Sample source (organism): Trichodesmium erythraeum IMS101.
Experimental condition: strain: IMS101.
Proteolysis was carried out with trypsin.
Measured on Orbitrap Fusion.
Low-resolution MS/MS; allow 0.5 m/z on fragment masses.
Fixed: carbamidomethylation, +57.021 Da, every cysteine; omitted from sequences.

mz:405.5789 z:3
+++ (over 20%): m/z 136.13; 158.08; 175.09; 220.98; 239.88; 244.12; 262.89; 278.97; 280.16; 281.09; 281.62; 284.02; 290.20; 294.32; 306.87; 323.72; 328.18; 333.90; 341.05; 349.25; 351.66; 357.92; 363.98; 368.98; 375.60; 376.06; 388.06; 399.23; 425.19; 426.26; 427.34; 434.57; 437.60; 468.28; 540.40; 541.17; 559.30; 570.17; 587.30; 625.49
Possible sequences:
* RNGVLLHIHR [0.98]
PTMs: none; Calculated mass: 1213.7156 Da; Precursor error: -0.6 ppm; Intensity explained: 16%; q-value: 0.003; Order not fixed by the main ion series: R1-G3, L6-H7, I8-H9
What each peak is: {"175.09": "y1", "328.18": "b3", "425.19": "y3", "427.34": "b4", "540.40": "b5"}